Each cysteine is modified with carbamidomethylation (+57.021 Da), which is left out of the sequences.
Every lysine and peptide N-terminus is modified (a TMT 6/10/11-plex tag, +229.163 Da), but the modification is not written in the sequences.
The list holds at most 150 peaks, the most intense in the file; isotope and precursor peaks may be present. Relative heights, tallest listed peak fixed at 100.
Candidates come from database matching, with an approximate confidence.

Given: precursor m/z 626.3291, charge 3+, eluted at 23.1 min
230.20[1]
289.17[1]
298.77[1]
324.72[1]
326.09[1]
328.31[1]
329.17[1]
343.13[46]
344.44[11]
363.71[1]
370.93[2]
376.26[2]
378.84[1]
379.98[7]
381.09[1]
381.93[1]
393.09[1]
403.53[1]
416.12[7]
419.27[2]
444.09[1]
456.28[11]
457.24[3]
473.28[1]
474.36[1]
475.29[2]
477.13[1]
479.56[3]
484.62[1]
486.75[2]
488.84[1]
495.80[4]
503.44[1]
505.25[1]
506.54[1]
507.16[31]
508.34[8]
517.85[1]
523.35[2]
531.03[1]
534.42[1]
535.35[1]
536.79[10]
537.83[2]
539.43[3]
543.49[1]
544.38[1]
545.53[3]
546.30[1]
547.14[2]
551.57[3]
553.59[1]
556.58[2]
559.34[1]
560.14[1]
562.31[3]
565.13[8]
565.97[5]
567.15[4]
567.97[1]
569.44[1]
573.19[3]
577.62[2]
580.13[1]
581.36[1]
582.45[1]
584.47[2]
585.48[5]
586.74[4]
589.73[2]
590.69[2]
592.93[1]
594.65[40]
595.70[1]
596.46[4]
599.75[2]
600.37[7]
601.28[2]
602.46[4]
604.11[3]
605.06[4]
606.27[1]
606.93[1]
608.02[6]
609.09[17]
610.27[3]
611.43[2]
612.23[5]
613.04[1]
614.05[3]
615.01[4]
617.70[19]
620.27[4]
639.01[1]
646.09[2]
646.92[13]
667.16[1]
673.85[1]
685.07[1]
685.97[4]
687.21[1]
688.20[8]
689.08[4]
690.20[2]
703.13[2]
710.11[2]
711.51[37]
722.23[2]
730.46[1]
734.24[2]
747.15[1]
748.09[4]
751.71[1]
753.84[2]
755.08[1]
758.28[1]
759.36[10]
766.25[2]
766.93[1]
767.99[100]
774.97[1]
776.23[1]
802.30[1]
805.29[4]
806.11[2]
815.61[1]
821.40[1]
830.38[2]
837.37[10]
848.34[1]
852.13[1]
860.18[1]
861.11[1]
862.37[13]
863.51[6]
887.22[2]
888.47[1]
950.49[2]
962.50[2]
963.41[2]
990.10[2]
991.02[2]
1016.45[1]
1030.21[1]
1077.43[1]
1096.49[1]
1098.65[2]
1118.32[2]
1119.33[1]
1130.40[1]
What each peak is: 343.13 y3, 456.28 y4, 805.29 y7, 862.37 y8, 495.80 y9²⁺, 759.36 b7, 536.79 b10²⁺, 646.92 b12²⁺, 711.51 b13²⁺, 767.99 b14²⁺, 376.26 a2, 806.11 y7 isotope, 863.51 y8 isotope
Candidates:
  SSAAAAAQQGGYEIPAR 99%
Modifications: only the fixed ones
Theoretical neutral mass: 1875.9642 Da
Precursor error: +0.7 ppm
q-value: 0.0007
Protein: Kinesin light chain 1 (KLC1, Q07866)
Position in protein: 196-212
Observed mass: 1875.965 Da

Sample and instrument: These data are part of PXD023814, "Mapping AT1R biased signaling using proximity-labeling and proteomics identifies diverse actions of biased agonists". The sample was prepared from Homo sapiens. Sample conditions: material: cells (streptavidin-enriched proximity-labeled proteins); genotype: doxycycline-inducible AT1R-APEX overexpression; extract: biotin-streptavidin enrichment; method: TMT multiplexed labeling, Orbitrap. The peptides result from digestion with trypsin. Peptides were fragmented with CID. Fragment m/z values are accurate only to about 0.5.